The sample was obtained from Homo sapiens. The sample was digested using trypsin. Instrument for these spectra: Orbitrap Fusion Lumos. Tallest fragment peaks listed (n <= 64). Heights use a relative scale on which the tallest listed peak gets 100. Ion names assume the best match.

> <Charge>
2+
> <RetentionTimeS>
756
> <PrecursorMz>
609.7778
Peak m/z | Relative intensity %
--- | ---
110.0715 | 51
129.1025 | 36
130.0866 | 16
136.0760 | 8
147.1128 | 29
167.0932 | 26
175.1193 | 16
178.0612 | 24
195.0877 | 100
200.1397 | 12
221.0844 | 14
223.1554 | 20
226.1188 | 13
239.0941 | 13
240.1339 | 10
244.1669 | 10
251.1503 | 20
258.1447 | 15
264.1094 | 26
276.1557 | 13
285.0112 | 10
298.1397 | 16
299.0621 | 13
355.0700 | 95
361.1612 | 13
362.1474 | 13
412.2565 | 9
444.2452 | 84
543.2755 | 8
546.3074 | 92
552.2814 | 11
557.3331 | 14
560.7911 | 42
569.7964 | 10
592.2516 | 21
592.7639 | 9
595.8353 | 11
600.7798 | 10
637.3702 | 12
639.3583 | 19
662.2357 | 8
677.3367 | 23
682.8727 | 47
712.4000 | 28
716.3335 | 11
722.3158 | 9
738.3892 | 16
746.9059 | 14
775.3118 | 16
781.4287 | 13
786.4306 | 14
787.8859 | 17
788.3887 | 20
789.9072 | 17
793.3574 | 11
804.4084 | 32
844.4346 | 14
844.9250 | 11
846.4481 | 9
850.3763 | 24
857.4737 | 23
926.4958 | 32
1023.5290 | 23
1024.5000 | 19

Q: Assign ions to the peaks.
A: immonium H 110.0715; y1-H2O 129.1025; y1-NH3 130.0866; y1 147.1128; a2 167.0932; b2 195.0877; y2-H2O 258.1447; b3-H3PO4 264.1094; y2 276.1557; int. PAE 298.1397; y4 444.2452; y5 557.3331; p-H3PO4++ 560.7911; p-H2O++ 600.7798; b6 662.2357; b7-H3PO4 677.3367; b7 775.3118; y7 786.4306; y8 857.4737; y9-H3PO4 926.4958

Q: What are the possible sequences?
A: GHS[+79.9663]ATQLPAEK (confident, 99%)